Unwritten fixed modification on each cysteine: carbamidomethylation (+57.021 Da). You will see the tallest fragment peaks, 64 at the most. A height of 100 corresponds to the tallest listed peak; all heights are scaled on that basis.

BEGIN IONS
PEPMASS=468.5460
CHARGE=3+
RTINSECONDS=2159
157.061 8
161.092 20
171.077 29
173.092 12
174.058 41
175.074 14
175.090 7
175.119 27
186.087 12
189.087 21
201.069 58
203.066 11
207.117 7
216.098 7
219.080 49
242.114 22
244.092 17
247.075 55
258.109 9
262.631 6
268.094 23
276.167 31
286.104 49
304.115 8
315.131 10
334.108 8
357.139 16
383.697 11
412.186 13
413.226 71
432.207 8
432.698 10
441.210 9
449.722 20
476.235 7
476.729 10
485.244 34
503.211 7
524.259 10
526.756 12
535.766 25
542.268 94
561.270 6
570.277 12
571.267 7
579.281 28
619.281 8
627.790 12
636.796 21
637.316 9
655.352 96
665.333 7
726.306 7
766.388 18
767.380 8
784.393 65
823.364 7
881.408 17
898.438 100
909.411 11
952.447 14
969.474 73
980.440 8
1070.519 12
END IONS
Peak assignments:
y(7)	898.438
y(5)	655.352
y(4)	542.268
y(8)	969.474
y(3)	413.226
y(6)	784.393
b(2)	247.075
internal DST-18	286.104
a(2)	219.080
y(8)^2	485.244
y(2)	276.167
internal ST-18	171.077
y(10)^2	579.281
y(1)	175.119
y(9)^2	535.766
internal ST	189.087
y(11)^2	636.796
y(7)^2	449.722
internal ST-28	161.092
y(6)-18	766.388
internal NE	244.092
y(7)-17	881.408
y(8)-17	952.447
y(9)	1070.519
y(9)-18^2	526.756
internal TA	173.092
y(11)-18^2	627.790
internal AN	186.087
y(10)-18^2	570.277
y(6)-18^2	383.697
internal DS	203.066
y(4)-18	524.259
internal ANE	315.131
y(8)-17^2	476.729
y(7)-17^2	441.210
internal DST	304.115
b(3)	334.108
y(3)^2	207.117
internal NE-28	216.098
y(8)-18^2	476.235
y(4)-18^2	262.631
Rank 1: MDSTANELEHTR, probability 99%
Molecular formula: C55H90N18O23S
Calculated mass: 1402.6147 Da
Explained intensity: 79%
Taxon: Ramazzottius varieornatus
Measured neutral mass: 1402.616 Da

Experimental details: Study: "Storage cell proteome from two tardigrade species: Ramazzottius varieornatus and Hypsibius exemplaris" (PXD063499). Species listed for the study: Ramazzottius varieornatus and Hypsibius exemplaris. Conditions of this sample: material: storage cells; treatment: starved 48 h. The sample was digested using trypsin. Spectra from Orbitrap Exploris 480, fragmentation method HCD.